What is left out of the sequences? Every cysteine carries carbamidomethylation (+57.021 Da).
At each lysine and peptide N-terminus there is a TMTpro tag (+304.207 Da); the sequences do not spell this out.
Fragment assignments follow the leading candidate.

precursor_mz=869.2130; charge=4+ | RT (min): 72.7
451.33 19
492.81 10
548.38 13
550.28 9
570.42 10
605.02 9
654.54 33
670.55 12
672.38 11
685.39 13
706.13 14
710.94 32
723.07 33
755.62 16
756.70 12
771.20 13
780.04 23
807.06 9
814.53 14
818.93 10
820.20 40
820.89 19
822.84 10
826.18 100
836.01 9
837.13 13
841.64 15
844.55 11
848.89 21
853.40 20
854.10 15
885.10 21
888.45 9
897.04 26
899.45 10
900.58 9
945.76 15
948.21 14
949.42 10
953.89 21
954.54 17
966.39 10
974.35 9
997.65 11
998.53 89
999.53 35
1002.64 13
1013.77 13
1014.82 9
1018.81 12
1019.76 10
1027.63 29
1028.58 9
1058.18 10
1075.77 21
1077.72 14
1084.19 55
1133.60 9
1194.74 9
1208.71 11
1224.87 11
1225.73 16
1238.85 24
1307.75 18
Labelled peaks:
451.33 → y1
654.54 → b9^2
710.94 → b10^2
723.07 → y7^2 or y13^3
826.18 → y16^3
841.64 → b12^2
885.10 → b13^2
899.45 → b5
998.53 → b6
999.53 → b6 M+1
1027.63 → y12^2
1084.19 → y13^2
1133.60 → y14^2
1208.71 → b8
1238.85 → y16^2
1307.75 → b9
Best candidate: TYNTDVPLVLM[Oxidation]NSFNTDEDTKK
Estimated probability: 0.99
PTMs: oxidation on M11
Molecular formula: C134[13C]21H248N30[15N]6O50S
Matched intensity: 45%
Bonds covered: 8 of 21

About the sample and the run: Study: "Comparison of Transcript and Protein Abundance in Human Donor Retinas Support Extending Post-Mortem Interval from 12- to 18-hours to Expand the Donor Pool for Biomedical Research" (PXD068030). The specimen is from Homo sapiens. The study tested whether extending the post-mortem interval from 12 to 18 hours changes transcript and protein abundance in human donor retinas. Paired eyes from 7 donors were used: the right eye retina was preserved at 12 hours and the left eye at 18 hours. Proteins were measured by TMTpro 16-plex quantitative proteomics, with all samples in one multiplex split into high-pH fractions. Experimental condition: material: retina (macular punch inferior to fovea); mixed in multiplex: post-mortem interval 12 h and 18 h, 7 donors; fraction: high pH fraction 29% acetonitrile. Digestion enzyme: trypsin. These are CID spectra acquired on Orbitrap Eclipse. Low-resolution MS/MS; allow 0.5 m/z on fragment masses.